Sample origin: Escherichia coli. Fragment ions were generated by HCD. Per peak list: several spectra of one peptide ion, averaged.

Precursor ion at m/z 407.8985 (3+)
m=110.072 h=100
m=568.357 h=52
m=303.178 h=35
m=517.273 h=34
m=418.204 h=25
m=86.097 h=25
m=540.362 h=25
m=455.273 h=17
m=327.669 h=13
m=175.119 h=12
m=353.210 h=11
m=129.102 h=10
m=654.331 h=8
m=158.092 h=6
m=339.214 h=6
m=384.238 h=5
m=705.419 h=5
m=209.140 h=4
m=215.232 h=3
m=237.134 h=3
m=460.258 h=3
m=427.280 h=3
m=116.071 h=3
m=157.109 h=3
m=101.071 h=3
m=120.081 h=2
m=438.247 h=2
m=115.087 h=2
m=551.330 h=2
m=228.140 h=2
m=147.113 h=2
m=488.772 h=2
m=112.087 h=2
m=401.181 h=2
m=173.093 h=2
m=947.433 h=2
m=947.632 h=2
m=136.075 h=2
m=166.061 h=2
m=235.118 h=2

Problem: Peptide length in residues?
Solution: Number of residues: 11.

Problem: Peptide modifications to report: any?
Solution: No, none to report.

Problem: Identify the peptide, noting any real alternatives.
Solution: RNLALHVDGAR
Chance of being right: 0.99

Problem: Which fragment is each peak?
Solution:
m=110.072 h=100 imm H
m=568.357 h=52 b5
m=303.178 h=35 y3
m=517.273 h=34 y5
m=418.204 h=25 y4
m=86.097 h=25 imm L/I
m=540.362 h=25 a5
m=455.273 h=17 b4
m=327.669 h=13 y6++
m=175.119 h=12 y1
m=353.210 h=11 b6++
m=129.102 h=10 ?
m=654.331 h=8 y6
m=158.092 h=6 y1-NH3
m=339.214 h=6 ?
m=384.238 h=5 b3
m=705.419 h=5 b6
m=209.140 h=4 internal-HV-CO
m=215.232 h=3 ?
m=237.134 h=3 internal-HV
m=460.258 h=3 b8++
m=427.280 h=3 a4
m=116.071 h=3 ?
m=157.109 h=3 y1-H2O
m=101.071 h=3 ?
m=120.081 h=2 ?
m=438.247 h=2 b4-NH3
m=115.087 h=2 ?
m=551.330 h=2 b5-NH3
m=228.140 h=2 b4++
m=147.113 h=2 ?
m=488.772 h=2 b9++
m=112.087 h=2 imm R-NH3
m=401.181 h=2 y4-NH3
m=173.093 h=2 ?
m=947.433 h=2 ?
m=947.632 h=2 ?
m=136.075 h=2 ?
m=166.061 h=2 ?
m=235.118 h=2 ?

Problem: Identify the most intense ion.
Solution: m/z: 110.072 | Ion: imm H | Description: the immonium ion of histidine

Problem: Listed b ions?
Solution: b3, b4, b5, b6, b8 and b9.

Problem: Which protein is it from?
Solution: Low specificity L-threonine aldolase (ltaE, P75823), residues 159 to 169.

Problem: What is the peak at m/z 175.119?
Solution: You are looking at y1 at m/z 175.119, which corresponds to the last residue (R), charge 1+.